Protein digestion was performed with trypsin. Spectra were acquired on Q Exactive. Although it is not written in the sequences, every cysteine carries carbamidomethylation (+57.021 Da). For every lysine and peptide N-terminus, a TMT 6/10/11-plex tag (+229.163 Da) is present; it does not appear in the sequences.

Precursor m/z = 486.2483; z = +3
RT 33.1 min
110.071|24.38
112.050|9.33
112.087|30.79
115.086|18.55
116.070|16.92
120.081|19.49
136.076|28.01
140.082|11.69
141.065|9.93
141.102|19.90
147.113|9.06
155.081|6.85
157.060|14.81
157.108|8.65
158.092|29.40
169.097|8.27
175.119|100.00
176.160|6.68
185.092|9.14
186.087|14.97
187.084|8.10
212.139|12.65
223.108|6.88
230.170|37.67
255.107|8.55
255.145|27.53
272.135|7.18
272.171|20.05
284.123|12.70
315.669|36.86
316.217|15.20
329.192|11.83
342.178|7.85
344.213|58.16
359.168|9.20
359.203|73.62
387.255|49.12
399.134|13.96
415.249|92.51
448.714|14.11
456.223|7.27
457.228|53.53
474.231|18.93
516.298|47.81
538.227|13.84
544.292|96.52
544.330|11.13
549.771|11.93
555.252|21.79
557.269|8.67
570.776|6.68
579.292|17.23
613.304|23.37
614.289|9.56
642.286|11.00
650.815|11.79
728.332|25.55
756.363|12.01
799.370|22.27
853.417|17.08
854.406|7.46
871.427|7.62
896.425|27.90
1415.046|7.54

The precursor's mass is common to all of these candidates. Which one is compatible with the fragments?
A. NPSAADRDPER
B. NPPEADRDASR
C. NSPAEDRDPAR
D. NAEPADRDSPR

D
Matched ions (b and y): 3 for A, 4 for B, 3 for C and 11 for D.

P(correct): 99%
Annotation: 175.119 is y1 | 544.292 is b3 | 415.249 is b2 | 359.203 is y3 | 344.213 is b1 | 457.228 is y8(2+) | 387.255 is a2 | 516.298 is a3 | 230.170 is intact tag | 315.669 is y5(2+) | 112.087 is immonium R-NH3 | 158.092 is y1-NH3 | 896.425 is y8-NH3 | 255.145 is y2-NH3 | 728.332 is y6-NH3 | 613.304 is y5-NH3 | 799.370 is y7-NH3 | 555.252 is int(PADRD) | 272.171 is y2 | 141.102 is int(PA-CO) | 474.231 is y4 | 316.217 is a1 | 448.714 is y8-NH3(2+) | 284.123 is int(PAD) | 549.771 is b8(2+) | 642.286 is int(PADRDS) | 359.168 is int(RDS) | 185.092 is int(SP) | 557.269 is y10(2+) | 157.108 is y1-H2O | 169.097 is int(PA) | 342.178 is y3-NH3 | 456.223 is y4-H2O | 272.135 is int(DR)